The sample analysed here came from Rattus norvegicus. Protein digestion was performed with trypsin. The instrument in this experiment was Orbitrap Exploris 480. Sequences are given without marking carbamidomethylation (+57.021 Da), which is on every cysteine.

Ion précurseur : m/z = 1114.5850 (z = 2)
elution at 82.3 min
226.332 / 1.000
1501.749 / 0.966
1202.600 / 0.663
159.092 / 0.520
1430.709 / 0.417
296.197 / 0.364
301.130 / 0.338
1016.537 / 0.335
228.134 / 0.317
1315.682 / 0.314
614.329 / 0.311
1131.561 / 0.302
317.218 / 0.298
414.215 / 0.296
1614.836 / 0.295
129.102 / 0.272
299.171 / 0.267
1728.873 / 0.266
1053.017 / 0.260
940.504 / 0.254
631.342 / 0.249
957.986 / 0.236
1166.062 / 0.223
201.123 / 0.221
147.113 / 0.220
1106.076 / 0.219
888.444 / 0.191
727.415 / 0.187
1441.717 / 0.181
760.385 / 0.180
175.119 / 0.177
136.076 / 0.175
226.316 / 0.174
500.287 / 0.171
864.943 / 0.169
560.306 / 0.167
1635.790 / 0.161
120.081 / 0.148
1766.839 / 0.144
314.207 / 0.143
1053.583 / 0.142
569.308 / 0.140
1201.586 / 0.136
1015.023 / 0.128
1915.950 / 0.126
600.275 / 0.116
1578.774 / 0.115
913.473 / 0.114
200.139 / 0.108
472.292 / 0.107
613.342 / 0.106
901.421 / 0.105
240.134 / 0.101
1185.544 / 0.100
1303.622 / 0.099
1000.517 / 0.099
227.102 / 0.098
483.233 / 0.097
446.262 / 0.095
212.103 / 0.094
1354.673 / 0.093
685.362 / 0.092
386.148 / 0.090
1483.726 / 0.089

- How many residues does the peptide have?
  20 residues long.

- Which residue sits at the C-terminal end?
  K, lysine.

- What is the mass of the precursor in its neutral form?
  Using (m/z − 1.00728) × 2, the mass is 2227.155 Da.

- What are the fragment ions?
  1501.749: y14
1202.600: y11
159.092: imm. W
1430.709: y13
296.197: b3-18
301.130: internal-WN
1016.537: y9
228.134: internal-NI
1315.682: y12
614.329: b5
1131.561: y10
317.218: y3
414.215: internal-IWN
1614.836: y15
129.102: y1-18
299.171: internal-NIA
1728.873: y16
631.342: y6
957.986: y17^2
201.123: b2
147.113: y1
1106.076: precursor-17^2
888.444: y8
727.415: b6
760.385: y7
500.287: b4
864.943: y16^2
560.306: y5
314.207: b3
913.473: b8
200.139: internal-NI-28
472.292: a4
446.262: y4
1483.726: y14-18

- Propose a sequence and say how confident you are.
  LSIWNIADIADKQEANEGLK
Posterior probability: 99%
Not ruled out: none close